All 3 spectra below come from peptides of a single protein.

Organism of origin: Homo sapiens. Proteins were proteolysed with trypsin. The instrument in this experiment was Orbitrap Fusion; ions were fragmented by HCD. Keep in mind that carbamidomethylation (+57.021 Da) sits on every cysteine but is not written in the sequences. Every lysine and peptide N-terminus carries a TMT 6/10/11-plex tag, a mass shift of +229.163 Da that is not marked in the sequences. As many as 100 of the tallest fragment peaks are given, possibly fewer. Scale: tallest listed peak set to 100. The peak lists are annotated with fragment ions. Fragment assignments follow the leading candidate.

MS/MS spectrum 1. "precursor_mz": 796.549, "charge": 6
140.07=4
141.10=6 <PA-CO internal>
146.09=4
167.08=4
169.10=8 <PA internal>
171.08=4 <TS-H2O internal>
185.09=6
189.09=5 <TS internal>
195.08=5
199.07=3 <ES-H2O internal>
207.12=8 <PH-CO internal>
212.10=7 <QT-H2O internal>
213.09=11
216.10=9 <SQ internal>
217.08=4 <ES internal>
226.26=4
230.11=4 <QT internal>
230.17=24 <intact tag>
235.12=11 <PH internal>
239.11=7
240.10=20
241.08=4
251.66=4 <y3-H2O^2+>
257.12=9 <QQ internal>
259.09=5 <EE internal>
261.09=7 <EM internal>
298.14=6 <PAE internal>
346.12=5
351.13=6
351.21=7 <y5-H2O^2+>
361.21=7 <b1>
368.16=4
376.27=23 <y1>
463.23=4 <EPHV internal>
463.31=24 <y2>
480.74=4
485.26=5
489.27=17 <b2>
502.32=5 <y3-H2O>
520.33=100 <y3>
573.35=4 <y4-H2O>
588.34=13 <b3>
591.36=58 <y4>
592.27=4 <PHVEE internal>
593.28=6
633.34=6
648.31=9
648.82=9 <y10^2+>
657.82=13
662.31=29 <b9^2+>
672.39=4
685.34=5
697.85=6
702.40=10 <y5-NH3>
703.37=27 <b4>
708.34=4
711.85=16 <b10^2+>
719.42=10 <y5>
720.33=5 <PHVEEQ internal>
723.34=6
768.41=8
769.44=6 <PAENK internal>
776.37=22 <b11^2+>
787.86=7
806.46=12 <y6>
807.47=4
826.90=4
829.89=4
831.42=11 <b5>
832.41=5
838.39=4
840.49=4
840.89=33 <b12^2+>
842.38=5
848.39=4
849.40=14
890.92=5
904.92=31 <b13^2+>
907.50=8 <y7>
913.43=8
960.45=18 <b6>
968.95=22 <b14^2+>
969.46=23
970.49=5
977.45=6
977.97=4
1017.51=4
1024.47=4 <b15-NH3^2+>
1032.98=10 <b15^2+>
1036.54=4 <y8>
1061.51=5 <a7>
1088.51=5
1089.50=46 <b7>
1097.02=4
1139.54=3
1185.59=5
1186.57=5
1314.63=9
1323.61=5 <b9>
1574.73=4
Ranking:
#1 MQVDQEEPHVEEQQQQTPAENKAESEEMETSQAGSK 99%

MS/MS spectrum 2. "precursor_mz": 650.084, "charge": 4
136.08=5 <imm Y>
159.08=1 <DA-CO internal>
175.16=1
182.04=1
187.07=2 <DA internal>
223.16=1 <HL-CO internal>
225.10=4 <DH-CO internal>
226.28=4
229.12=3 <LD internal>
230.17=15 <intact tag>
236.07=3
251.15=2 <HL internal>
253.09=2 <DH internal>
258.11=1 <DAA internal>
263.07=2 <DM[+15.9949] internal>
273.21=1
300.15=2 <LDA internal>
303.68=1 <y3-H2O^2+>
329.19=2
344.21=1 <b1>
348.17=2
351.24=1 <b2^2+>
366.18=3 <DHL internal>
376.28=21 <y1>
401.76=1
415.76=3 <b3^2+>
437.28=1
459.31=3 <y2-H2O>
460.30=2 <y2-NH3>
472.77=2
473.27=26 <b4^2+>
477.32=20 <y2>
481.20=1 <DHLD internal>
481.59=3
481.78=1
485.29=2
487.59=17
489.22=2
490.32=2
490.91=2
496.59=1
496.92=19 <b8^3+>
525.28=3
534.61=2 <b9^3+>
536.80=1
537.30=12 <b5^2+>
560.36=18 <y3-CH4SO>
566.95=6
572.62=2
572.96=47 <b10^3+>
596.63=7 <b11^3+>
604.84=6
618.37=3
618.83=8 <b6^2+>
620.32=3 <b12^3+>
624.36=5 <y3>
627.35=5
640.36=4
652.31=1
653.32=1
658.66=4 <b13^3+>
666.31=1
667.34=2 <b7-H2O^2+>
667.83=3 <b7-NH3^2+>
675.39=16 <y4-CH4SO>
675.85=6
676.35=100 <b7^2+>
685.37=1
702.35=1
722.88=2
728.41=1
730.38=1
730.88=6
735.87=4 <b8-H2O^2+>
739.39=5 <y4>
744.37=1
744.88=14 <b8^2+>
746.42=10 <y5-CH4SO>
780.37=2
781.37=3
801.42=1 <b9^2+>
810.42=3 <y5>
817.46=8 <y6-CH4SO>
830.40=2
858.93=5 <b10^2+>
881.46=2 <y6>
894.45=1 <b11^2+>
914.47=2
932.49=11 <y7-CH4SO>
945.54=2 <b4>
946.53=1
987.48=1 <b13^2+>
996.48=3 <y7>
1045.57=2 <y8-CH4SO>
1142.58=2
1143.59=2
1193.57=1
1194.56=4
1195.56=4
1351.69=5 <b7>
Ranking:
#1 NKEDQYDHLDAADM[+15.9949]TK 99%

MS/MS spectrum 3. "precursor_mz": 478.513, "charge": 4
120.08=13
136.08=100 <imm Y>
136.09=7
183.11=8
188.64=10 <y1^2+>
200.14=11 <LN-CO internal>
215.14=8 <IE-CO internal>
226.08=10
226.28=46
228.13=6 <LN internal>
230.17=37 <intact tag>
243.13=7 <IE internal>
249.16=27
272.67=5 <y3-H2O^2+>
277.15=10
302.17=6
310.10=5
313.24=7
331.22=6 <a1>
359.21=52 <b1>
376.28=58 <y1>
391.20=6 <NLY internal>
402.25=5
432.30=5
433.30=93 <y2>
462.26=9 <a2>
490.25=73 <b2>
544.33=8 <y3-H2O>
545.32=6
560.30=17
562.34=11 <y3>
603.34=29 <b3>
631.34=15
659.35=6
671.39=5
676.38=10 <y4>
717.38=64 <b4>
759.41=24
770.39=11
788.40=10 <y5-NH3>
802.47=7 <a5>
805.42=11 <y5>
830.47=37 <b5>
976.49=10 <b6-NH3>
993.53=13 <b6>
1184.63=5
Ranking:
#1 EMLNLYIENEGK 99%

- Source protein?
  Heat shock 70 kDa protein 4 (HSPA4, P34932).

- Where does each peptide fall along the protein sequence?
  MQVDQEEPHVEEQQQQTPAENKAESEEMETSQAGSK (522-557), EMLNLYIENEGK (592-603), NKEDQYDHLDAADMTK (718-733).

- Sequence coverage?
  Covered: 64 of 840 residues = 8%.